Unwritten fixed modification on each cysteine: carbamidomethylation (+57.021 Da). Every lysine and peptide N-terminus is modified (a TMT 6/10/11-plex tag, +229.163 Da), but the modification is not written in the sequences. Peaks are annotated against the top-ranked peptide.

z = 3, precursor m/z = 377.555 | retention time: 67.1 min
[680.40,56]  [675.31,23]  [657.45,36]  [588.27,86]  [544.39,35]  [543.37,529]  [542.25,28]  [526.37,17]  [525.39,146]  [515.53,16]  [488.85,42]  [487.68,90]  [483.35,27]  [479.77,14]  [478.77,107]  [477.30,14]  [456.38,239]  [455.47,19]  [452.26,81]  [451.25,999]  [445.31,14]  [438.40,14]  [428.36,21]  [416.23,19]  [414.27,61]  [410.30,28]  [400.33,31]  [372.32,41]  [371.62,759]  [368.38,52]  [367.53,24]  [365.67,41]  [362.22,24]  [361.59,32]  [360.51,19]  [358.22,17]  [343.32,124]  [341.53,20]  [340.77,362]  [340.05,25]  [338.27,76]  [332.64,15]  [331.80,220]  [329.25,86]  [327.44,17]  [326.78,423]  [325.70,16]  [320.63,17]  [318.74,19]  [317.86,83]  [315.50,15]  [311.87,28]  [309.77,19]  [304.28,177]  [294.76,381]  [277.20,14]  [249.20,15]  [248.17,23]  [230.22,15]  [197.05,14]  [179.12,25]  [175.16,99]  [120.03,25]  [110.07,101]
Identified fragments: 175.16 y(1) +R, 304.28 y(2) +E, 451.25 y(3) +F, 588.27 y(4) +H, 294.76 y(4)++, 675.31 y(5) +S, 338.27 y(5)++, 343.32 b(1) +L, 456.38 b(2) +L, 543.37 b(3) +S, 680.40 b(4) +H, 340.77 b(4)++, 414.27 b(5)++ +F, 478.77 b(6)++ +E, 329.25 y(5)-H2O++, 525.39 b(3)-H2O, 331.80 b(4)-H2O++, 428.36 a(2), 371.62 precursor-H2O+++, 110.07 H immonium, 120.03 F immonium, 452.26 y(3) 13C, 526.37 b(3)-H2O 13C, 544.39 b(3) 13C
Best match: LLSHFER (0.99)
Mods: only the fixed ones | Monoisotopic mass: 1129.6447 Da | Share of listed intensity explained: 77% | Bond coverage: 6 of 6 | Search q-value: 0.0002 | Source protein: Nucleolar protein 10 (PAPYR_9278, A0ABQ8UDI8) | Species: Paratrimastix pyriformis | Order not fixed by the main ion series: none

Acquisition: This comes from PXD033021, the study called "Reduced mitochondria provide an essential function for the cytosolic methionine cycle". Derived from Paratrimastix pyriformis. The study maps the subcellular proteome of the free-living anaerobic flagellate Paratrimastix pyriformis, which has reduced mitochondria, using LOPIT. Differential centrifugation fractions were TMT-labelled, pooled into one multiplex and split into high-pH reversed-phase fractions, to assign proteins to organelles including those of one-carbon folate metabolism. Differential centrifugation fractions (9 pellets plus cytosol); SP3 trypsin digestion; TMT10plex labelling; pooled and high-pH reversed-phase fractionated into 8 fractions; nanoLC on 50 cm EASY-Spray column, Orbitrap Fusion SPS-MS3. Sample details: material: cells; tmt channels: differential centrifugation subcellular fractions (LOPIT). Proteins were proteolysed with trypsin. Acquired on Orbitrap Fusion with CID. Fragment m/z values are accurate only to about 0.5.